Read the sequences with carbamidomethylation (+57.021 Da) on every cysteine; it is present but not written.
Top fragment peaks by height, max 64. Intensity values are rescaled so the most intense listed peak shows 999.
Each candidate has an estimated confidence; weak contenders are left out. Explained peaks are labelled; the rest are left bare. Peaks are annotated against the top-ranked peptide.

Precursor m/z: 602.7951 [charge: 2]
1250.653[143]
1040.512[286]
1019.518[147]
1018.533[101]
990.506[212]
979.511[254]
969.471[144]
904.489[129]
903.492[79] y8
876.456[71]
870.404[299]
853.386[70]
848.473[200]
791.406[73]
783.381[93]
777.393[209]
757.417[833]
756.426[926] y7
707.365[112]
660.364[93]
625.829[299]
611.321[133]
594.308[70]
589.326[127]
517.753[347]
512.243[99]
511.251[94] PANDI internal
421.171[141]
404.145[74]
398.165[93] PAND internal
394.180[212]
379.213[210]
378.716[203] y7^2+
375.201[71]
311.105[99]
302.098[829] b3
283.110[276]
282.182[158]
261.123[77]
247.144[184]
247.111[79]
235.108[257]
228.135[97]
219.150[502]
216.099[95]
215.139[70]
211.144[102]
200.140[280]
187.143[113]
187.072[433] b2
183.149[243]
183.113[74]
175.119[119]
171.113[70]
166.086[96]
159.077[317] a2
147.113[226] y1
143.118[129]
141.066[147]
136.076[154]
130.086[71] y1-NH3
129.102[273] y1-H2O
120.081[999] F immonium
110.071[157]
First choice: GEDFPANDIVK (0.90)
Modifications: none; Mass error: -1.3 ppm; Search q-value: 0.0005; Residues the ladder does not order: G1-E2, P5-V10

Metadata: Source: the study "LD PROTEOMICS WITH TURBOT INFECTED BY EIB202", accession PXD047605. The sample was sourced from Scophthalmus maximus. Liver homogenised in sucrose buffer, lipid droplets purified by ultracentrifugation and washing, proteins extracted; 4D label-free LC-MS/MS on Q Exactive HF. Recorded for this sample: material: liver lipid droplets; time: 48 hours post-injection; treatment: PBS injection (control). The protease here was trypsin. Mass spectrometer Q Exactive HF, fragmentation HCD.